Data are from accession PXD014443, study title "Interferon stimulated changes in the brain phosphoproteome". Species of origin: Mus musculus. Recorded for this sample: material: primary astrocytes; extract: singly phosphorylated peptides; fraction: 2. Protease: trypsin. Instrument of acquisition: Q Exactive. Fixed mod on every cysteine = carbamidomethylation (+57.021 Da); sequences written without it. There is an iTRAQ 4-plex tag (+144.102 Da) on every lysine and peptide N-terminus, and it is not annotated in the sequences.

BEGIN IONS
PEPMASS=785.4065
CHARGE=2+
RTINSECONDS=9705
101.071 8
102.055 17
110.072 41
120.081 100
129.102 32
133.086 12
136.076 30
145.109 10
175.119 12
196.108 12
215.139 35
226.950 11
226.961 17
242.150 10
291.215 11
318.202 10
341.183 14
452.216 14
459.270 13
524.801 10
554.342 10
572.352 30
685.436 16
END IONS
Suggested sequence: LGGSLIVAFEGS[Phospho]PV (90%)
Modified residues: phosphorylation on S12 | Elemental formula: C66[13C]3H113N15[15N]O23P | Calculated mass: 1568.7973 Da | Precursor error: +0.7 ppm | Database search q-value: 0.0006 | Order not shown by the fragments: L1-S4, V7-S12, P13-V14
Interpreted peaks: F immonium at 120.08; y2 at 215.14; b5 at 572.35; E immonium at 102.06; b6 at 685.44; y4-98 at 341.18; b4 at 459.27; tag ion at 145.11; b5-18 at 554.34